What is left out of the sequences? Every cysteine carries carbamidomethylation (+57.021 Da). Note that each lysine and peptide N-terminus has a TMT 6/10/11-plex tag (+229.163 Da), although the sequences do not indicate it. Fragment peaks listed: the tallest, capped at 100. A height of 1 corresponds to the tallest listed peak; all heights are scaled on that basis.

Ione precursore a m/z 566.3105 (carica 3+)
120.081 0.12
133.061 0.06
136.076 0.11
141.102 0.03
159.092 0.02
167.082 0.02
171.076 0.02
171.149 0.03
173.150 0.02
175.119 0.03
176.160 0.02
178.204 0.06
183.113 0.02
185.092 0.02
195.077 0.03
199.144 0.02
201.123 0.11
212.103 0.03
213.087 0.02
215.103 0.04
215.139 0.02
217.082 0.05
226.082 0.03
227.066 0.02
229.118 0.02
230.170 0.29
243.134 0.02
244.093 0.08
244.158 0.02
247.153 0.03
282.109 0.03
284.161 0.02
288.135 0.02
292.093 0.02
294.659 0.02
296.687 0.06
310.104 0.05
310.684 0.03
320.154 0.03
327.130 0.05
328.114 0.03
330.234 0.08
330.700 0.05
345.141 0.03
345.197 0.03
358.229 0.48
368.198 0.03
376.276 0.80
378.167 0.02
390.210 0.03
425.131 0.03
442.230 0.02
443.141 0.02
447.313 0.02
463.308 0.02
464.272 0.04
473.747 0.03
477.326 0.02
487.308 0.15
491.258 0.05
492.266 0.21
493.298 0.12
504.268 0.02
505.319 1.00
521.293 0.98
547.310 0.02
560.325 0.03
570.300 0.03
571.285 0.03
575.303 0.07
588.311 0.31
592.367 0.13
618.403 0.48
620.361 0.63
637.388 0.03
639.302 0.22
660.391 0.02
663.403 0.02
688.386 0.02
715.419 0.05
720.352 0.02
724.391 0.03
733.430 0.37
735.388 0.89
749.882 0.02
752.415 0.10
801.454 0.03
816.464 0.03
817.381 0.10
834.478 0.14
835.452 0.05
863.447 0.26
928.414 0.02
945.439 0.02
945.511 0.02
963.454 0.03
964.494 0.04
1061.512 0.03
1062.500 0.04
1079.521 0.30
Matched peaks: imm(Y) at 136.076 | internal DL-CO at 201.123 | internal VD at 215.103 | internal LE-CO at 215.139 | internal TD at 217.082 | internal DL at 229.118 | cleaved tag at 230.170 | internal LE at 243.134 | internal DQ at 244.093 | y2-H2O++ at 244.158 | internal DQT-H2O at 327.130 | a1 at 330.234 | internal DQT at 345.141 | b1 at 358.229 | y1 at 376.276 | internal YVD at 378.167 | y2-H2O at 487.308 | a2 at 493.298 | b2-NH3 at 504.268 | y2 at 505.319 | b2 at 521.293 | a3 at 592.367 | y3 at 618.403 | b3 at 620.361 | y4-H2O at 715.419 | y4 at 733.430 | b4 at 735.388 | y5-H2O at 816.464 | y5 at 834.478 | a5 at 835.452 | b5 at 863.447 | y6-NH3 at 945.511 | b6 at 964.494 | b7-H2O at 1061.512 | b7-NH3 at 1062.500 | b7 at 1079.521
First choice: QYVDQTDLEK
Est. probability: 0.99
Modifications: only the fixed ones | Formula: C69[13C]8H123N15[15N]2O25 | Theoretical neutral mass: 1695.9085 Da | Matched intensity: 75% | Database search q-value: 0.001 | Organism: Mus musculus | Termini: one end was not made by the enzyme | Stretches of unproven order: none

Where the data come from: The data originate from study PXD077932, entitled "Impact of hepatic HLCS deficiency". Sample: Mus musculus. Sample conditions: run type: fraction series; material: liver; genotype: Hlcs floxed; time: 24 h fasted; tmt mix: eGFP-injected control and iCre-injected Hlcs liver knockout; fraction: 17. Proteins were subjected to digestion with trypsin. The fragmentation method was HCD, and the measurements were made on Orbitrap Fusion Lumos.